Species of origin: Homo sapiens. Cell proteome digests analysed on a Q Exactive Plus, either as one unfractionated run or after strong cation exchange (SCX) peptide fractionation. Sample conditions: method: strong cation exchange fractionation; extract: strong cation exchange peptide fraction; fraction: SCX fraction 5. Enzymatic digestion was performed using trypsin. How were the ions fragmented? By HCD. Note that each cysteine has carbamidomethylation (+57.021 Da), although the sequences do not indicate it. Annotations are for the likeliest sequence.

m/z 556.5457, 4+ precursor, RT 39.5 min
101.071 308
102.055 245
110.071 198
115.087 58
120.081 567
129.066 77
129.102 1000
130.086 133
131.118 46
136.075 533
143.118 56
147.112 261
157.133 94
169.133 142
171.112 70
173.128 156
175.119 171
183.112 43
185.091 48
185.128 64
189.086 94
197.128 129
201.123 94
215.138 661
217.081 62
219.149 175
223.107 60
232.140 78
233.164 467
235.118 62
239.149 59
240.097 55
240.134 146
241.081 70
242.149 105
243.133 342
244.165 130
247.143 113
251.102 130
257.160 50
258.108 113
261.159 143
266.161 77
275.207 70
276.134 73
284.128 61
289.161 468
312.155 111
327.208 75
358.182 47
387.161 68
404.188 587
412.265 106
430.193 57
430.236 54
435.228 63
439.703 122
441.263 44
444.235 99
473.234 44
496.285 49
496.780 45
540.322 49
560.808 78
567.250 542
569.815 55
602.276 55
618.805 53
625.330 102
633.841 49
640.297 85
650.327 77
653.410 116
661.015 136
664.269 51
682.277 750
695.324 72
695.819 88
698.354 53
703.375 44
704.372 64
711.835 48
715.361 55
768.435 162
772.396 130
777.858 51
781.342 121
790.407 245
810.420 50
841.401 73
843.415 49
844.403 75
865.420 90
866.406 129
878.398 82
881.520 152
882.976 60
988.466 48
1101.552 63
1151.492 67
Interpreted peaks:
147.112	y1
275.207	y2
412.265	y3
540.322	y4
653.410	y5
327.208	y5++
768.435	y6
881.520	y7
441.263	y7++
569.815	y9++
633.841	y10++
882.976	y14++
661.015	y16+++
243.133	b2
715.361	b6
358.182	b6++
844.403	b7
650.327	b16+++
129.102	y1-H2O
130.086	y1-NH3
496.285	y8-H2O++
496.780	y8-NH3++
560.808	y9-H2O++
625.330	y10-NH3++
810.420	y13-NH3++
312.155	b3-H2O
215.138	a2
473.234	internal SEKQ
101.071	immonium Q
102.055	immonium E
110.071	immonium H
Match: LESEKQELQEQLDLQHKK
Confidence in the match: 99%
PTMs: none
Molecular formula: C95H159N27O34
Precursor mass error: -0.3 ppm
Neutral mass: 2222.154 Da
Likely also present: IFQKGESPVDYDGGR, charge 3, m/z 556.61; its peaks: y1 175.119, y2 232.140, b2 261.159, y3 289.161, y4 404.188, y5 567.250, y6 682.277, b6 703.375, y7 781.342, b7 790.407, y8 878.398, b10 1101.552, y11 1151.492